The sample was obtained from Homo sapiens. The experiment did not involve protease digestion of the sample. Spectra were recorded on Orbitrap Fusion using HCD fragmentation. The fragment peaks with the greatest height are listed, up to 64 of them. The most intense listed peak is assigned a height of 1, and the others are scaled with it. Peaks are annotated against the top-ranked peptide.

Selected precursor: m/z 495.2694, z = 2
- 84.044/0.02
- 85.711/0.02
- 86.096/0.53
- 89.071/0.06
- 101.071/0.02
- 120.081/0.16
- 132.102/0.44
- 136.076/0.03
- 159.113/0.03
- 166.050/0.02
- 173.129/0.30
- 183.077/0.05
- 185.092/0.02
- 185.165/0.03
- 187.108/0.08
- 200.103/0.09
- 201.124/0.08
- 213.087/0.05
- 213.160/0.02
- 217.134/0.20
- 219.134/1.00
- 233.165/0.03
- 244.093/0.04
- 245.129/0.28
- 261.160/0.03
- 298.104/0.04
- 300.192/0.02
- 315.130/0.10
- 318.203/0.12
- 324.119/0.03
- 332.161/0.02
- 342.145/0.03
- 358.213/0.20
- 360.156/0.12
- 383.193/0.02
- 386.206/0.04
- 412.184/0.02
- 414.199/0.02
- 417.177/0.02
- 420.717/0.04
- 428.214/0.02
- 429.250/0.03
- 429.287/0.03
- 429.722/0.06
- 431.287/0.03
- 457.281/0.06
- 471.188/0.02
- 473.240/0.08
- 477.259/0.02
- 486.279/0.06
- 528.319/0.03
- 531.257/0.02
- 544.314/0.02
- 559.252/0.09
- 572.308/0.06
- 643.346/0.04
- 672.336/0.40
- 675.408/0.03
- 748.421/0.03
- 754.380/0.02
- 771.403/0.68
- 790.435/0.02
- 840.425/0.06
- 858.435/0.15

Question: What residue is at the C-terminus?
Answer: It is leucine or isoleucine (L/I).

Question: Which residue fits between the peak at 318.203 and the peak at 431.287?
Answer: For a gap of 113.084, the match is leucine or isoleucine (L/I), with residue mass 113.084.

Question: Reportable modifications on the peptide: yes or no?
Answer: No, there is none to report.

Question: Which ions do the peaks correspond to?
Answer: y1 = 132.102, y2 = 219.134, y3 = 318.203, y4 = 431.287, y6 = 675.408, y7 = 790.435, b2 = 200.103, b3 = 315.130, b4 = 412.184, b5 = 559.252, b6 = 672.336, b7 = 771.403, b8 = 858.435, y2-18 = 201.124, y3-18 = 300.192, b2-17 = 183.077, b3-17 = 298.104, b7-17 = 754.380, b8-18 = 840.425, a5 = 531.257, internal VS-28 = 159.113, internal DP-28 = 185.092, internal LV-28 = 185.165, internal VS = 187.108, internal DP = 213.087, internal LV = 213.160, internal PF-28 = 217.134, internal FL-28 = 233.165, internal QD = 244.093, internal PF = 245.129, internal FL = 261.160, internal PFL = 358.213, internal DPF = 360.156, internal PFLV = 457.281, internal DPFL = 473.240, internal PFLVS = 544.314, immonium Q-17 = 84.044, immonium L/I = 86.096, immonium Q = 101.071, immonium F = 120.081

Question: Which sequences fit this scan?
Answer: AQDPFLVSI (confidence 0.99)

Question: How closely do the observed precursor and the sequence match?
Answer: Since the calculated m/z is 495.2687, the error works out to +1.3 ppm.